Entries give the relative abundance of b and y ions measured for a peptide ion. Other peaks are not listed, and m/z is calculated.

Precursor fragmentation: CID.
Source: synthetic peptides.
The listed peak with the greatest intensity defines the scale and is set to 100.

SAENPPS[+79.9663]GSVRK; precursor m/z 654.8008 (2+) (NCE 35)
288.1190, 6% <b3>
303.2139, 1% <y2>
357.1707, 7% <y6^2>
402.1619, 48% <b4>
405.6971, 19% <y7^2>
489.3144, 1% <y4>
499.2147, 9% <b5>
511.2450, 18% <y9^2>
546.3358, 2% <y5>
575.7662, 18% <y10^2>
581.7480, 1% <b11^2>
596.2675, 11% <b6>
611.2848, 5% <y11^2>
713.3342, 6% <y6>
810.3870, 20% <y7>
907.4397, 100% <y8>
1006.3878, 1% <b10>
1021.4827, 3% <y9>
1162.4889, 1% <b11>

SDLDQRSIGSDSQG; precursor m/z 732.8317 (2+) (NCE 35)
406.1569, 5% <y4>
431.1772, 9% <b4>
458.2302, 5% <b8^2>
493.1889, 9% <y5>
550.2103, 32% <y6>
559.2358, 5% <b5>
575.2602, 9% <y11^2>
587.7704, 9% <b11^2>
631.2864, 23% <b12^2>
663.2944, 18% <y7>
689.3157, 41% <y13^2>
695.3157, 64% <b13^2>
715.3369, 91% <b6>
750.3264, 9% <y8>
802.3690, 14% <b7>
906.4276, 9% <y9>
915.4531, 100% <b8>
972.4745, 23% <b9>
1034.4861, 14% <y10>
1059.5065, 27% <b10>
1149.5131, 14% <y11>
1174.5334, 27% <b11>
1261.5656, 9% <b12>
1262.5972, 9% <y12>

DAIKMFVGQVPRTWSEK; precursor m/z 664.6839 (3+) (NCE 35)
300.1554, 3% <b3>
363.1874, 2% <y3>
428.2504, 1% <b4>
452.2378, 3% <y7^2>
501.7720, 1% <y8^2>
549.2667, 1% <y4>
559.2908, 9% <b5>
594.3120, 9% <y10^2>
643.8462, 12% <y11^2>
650.3144, 3% <y5>
706.3593, 2% <b6>
717.3804, 27% <y12^2>
722.3925, 2% <b13^2>
782.9007, 100% <y13^2>
805.4277, 4% <b7>
806.4155, 2% <y6>
815.4321, 2% <b14^2>
846.9481, 50% <y14^2>
858.9481, 2% <b15^2>
903.4683, 19% <y7>
923.4694, 11% <b16^2>
990.5077, 2% <b9>
1002.5367, 3% <y8>
1089.5762, 1% <b10>
1187.6167, 3% <y10>

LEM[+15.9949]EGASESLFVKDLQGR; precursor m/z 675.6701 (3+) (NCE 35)
243.1339, 5% <b2>
358.7061, 1% <y6^2>
390.1693, 4% <b3>
473.2831, 9% <y4>
481.7745, 3% <y8^2>
519.2119, 5% <b4>
538.3166, 2% <y9^2>
576.2334, 2% <b5>
581.8326, 6% <y10^2>
588.3100, 5% <y5>
646.3539, 7% <y11^2>
647.2705, 6% <b6>
689.8699, 16% <y12^2>
716.4050, 4% <y6>
725.3884, 8% <y13^2>
734.3026, 1% <b7>
753.8992, 51% <y14^2>
776.8636, 2% <b14^2>
815.4734, 2% <y7>
818.4205, 45% <y15^2>
833.4056, 1% <b15^2>
863.3452, 6% <b8>
891.9382, 100% <y16^2>
956.4595, 4% <y17^2>
962.5418, 2% <y8>

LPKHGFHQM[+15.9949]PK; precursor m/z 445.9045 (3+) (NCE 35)
147.1128, 2% <y1>
211.1441, 6% <b2>
238.6526, 1% <b4^2>
244.1656, 7% <y2>
260.1334, 2% <y4^2>
328.6629, 10% <y5^2>
339.2391, 5% <b3>
340.6976, 3% <b6^2>
391.2010, 5% <y3>
402.1971, 6% <y6^2>
409.2270, 23% <b7^2>
430.7078, 38% <y7^2>
473.2563, 6% <b8^2>
476.2980, 2% <b4>
499.2373, 44% <y8^2>
519.2595, 13% <y4>
533.3195, 9% <b5>
546.7740, 20% <b9^2>
563.2847, 36% <y9^2>
595.3004, 4% <b10^2>
611.8111, 100% <y10^2>
656.3185, 4% <y5>
680.3879, 3% <b6>
860.4083, 2% <y7>
997.4672, 2% <y8>

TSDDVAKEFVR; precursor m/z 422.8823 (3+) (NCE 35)
175.1190, 3% <y1>
189.0870, 14% <b2>
274.1874, 2% <y2>
304.1139, 1% <b3>
339.7003, 6% <y5^2>
375.2189, 6% <y6^2>
424.7531, 1% <y7^2>
482.2665, 14% <y8^2>
539.7800, 87% <y9^2>
550.2984, 8% <y4>
583.2960, 100% <y10^2>
589.2464, 5% <b6>
678.3933, 1% <y5>
749.4304, 1% <y6>

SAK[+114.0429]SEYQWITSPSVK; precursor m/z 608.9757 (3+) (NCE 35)
366.2185, 6% <y7^2>
390.6798, 2% <b6^2>
401.2143, 14% <b3>
430.2660, 12% <y4>
454.7090, 16% <b7^2>
459.2582, 19% <y8^2>
488.2463, 3% <b4>
517.2980, 27% <y5>
523.2875, 5% <y9^2>
547.7487, 37% <b8^2>
617.2889, 6% <b5>
618.3457, 100% <y6>
654.8146, 21% <b10^2>
669.3405, 2% <y11^2>
698.3306, 4% <b11^2>
712.8564, 7% <y12^2>
731.4298, 40% <y7>
780.3522, 8% <b6>
833.9254, 16% <y13^2>
839.9072, 3% <b14^2>
869.4440, 1% <y14^2>
908.4108, 19% <b7>
917.5091, 25% <y8>
1094.4901, 10% <b8>

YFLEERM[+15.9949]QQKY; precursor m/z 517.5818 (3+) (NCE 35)
182.0812, 1% <y1>
283.6503, 21% <y4^2>
311.1390, 10% <b2>
424.2231, 2% <b3>
435.2185, 2% <y6^2>
499.7398, 7% <y7^2>
564.2611, 8% <y8^2>
620.8032, 100% <y9^2>
685.3321, 2% <b10^2>
694.3373, 9% <y10^2>

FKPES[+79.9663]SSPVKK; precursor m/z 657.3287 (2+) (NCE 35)
275.2078, 2% <y2>
276.1707, 34% <b2>
471.3289, 30% <y4>
502.2660, 2% <b4>
519.7470, 38% <y9^2>
558.3610, 2% <y5>
584.2759, 11% <b10^2>
645.3930, 2% <y6>
812.3914, 6% <y7>
843.3284, 3% <b7>
940.3812, 40% <b8>
941.4340, 17% <y8>
1038.4867, 100% <y9>
1039.4496, 40% <b9>
1167.5446, 7% <b10>

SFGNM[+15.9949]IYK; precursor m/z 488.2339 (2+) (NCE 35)
147.1128, 3% <y1>
235.1077, 23% <b2>
292.1292, 3% <b3>
310.1761, 8% <y2>
371.1836, 3% <y6^2>
423.2602, 3% <y3>
444.7178, 17% <y7^2>
553.2075, 1% <b5>
570.2956, 5% <y4>
666.2916, 3% <b6>
684.3385, 3% <y5>
741.3600, 100% <y6>
829.3549, 7% <b7>

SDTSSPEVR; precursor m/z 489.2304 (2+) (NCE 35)
175.1190, 32% <y1>
203.0663, 22% <b2>
250.6450, 2% <y4^2>
274.1874, 7% <y2>
294.1610, 2% <y5^2>
304.1139, 31% <b3>
337.6770, 3% <y6^2>
388.2009, 54% <y7^2>
391.1460, 17% <b4>
403.2299, 12% <y3>
445.7143, 22% <y8^2>
478.1780, 54% <b5>
500.2827, 100% <y4>
575.2308, 8% <b6>
587.3148, 61% <y5>
674.3468, 46% <y6>
704.2733, 10% <b7>
775.3945, 49% <y7>
803.3417, 25% <b8>

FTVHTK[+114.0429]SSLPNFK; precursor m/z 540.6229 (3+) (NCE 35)
249.1234, 8% <b2>
253.1421, 2% <y4^2>
294.1812, 1% <y2>
348.1918, 2% <b3>
396.7162, 3% <y7^2>
408.2242, 1% <y3>
414.7218, 27% <b6^2>
458.2378, 8% <b7^2>
485.2507, 6% <b4>
501.7538, 4% <b8^2>
505.2769, 45% <y4>
517.7851, 6% <y8^2>
558.2958, 33% <b9^2>
568.3090, 12% <y9^2>
586.2984, 3% <b5>
618.3610, 10% <y5>
636.8384, 16% <y10^2>
663.8437, 1% <b11^2>
686.3726, 100% <y11^2>
705.3930, 15% <y6>
737.3779, 20% <b12^2>
792.4250, 26% <y7>
828.4363, 3% <b6>
1135.6106, 1% <y9>

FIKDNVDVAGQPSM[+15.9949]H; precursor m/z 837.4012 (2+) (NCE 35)
303.1122, 3% <y2>
372.1607, 1% <y7^2>
389.2547, 3% <b3>
390.1442, 4% <y3>
487.1969, 83% <y4>
504.2816, 11% <b4>
618.3246, 4% <b5>
672.2770, 48% <y6>
707.3250, 55% <y13^2>
717.3930, 28% <b6>
743.3141, 60% <y7>
759.8665, 4% <b14^2>
763.8670, 3% <y14^2>
842.3825, 3% <y8>
931.4883, 40% <b8>
957.4095, 41% <y9>
1002.5255, 33% <b9>
1056.4779, 9% <y10>
1059.5470, 9% <b10>
1170.5208, 28% <y11>
1187.6055, 100% <b11>
1284.6583, 1% <b12>
1285.5477, 23% <y12>
1371.6903, 3% <b13>
1413.6427, 4% <y13>
1518.7257, 11% <b14>

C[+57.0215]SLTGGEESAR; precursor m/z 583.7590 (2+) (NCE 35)
175.1190, 2% <y1>
246.1561, 2% <y2>
248.0699, 14% <b2>
333.1881, 9% <y3>
353.1617, 1% <y7^2>
361.1540, 28% <b3>
403.6856, 2% <y8^2>
460.2276, 5% <y9^2>
462.2017, 38% <b4>
519.2231, 5% <b5>
591.2733, 5% <y5>
648.2947, 27% <y6>
705.2872, 100% <b7>
806.3639, 89% <y8>
834.3298, 4% <b8>
919.4479, 33% <y9>
921.3618, 3% <b9>
992.3989, 2% <b10>
1006.4800, 3% <y10>